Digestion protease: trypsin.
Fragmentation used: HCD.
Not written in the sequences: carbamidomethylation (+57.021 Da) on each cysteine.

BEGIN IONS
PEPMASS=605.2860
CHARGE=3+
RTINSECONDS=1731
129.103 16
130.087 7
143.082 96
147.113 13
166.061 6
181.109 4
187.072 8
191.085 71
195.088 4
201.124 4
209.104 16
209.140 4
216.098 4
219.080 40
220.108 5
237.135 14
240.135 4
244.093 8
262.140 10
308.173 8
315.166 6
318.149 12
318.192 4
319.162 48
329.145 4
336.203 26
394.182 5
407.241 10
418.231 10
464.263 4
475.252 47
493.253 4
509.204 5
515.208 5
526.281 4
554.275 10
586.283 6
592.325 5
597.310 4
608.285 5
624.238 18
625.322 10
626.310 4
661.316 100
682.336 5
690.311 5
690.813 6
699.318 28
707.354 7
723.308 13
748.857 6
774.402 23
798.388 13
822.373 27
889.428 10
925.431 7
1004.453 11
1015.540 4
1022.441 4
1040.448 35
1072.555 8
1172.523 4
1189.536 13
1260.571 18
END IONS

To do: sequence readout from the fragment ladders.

Precursor m/z 605.2860 at 3+ works out to 1812.836 Da neutral mass.

Take water plus a proton (19.018) as the start and read the y series from the C-terminus:
y1 147.113: +128.095 = K
y2 262.140: +115.027 = D
y3 319.162: +57.022 = G
y4 418.231: +99.069 = V
y5 475.252: +57.021 = G
y ion 661.316: +186.064 = a gap that may be W, or A + D, or E + G (this step gives no order)
y ion 774.402: +113.086 = L/I
y ion 889.428: +115.026 = D
y ion 1004.453: +115.025 = D
y ion 1189.536: +185.083 = a gap that may be A + N, or G + Q (this step gives no order)
y ion 1260.571: +71.035 = A
Remainder from the last y ion to MH+: 553.27 = an open gap

b series read N-terminus first; origin at a proton (1.007):
b2 219.080: +218.073 = a gap that may be A + M(+15.99), or M + S (this step gives no order)
b3 318.149: +99.069 = V
b5 554.275: +236.126 = a gap that may be H + V (this step gives no order)
b ion 682.336: +128.061 = a gap that may be Q, or A + G (this step gives no order)
b ion 1040.448: +358.112 = an open gap

Across the two ladders, b 682.336 to the complement of y 1189.536: 57.02 = G
Across the two ladders, b 682.336 to the complement of y 1004.453: 128.06 = Q

So far the sequence reads {218.073}V{236.126}AGQDDL{186.064}GVGDK, with masses in place of the unread parts. I and L are not distinguished.

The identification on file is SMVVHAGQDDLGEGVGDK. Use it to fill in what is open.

The gap of 218.073 is SM, calculated 218.073.
The gap of 236.126 is VH, calculated 236.127.
The gap of 186.064 is GE, calculated 186.064.
Calculated mass 1812.831 Da; observed 1812.836 Da.

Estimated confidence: 99%
Peak labels:
| m/z | ion |
|---|---|
| 661.316 | y7 |
| 191.085 | a2 |
| 319.162 | y3 |
| 475.252 | y5 |
| 219.080 | b2 |
| 1040.448 | b10 |
| 699.318 | y14++ |
| 336.203 | int(VVH) |
| 774.402 | y8 |
| 1260.571 | y13 |
| 129.103 | y1-H2O |
| 209.104 | int(HA) |
| 237.135 | int(VH) |
| 147.113 | y1 |
| 1189.536 | y12 |
| 798.388 | y16++ |
| 318.149 | b3 |
| 1004.453 | y10 |
| 407.241 | int(VVHA) |
| 418.231 | y4 |
| 262.140 | y2 |
| 889.428 | y9 |
| 554.275 | b5 |
| 244.093 | int(QD) |
| 308.173 | int(VHA) |
| 187.072 | int(GE) |
| 130.087 | y1-NH3 |
| 748.857 | y15++ |
| 586.283 | y6-H2O |
| 690.813 | y14-NH3++ |
| 394.182 | int(HAGQ) |
| 682.336 | b7 |
| 181.109 | int(HA-CO) |
| 329.145 | int(GVGD) |
| 1022.441 | b10-H2O |
| 209.140 | int(VH-CO) |
| 526.281 | a5 |
| 216.098 | int(QD-CO) |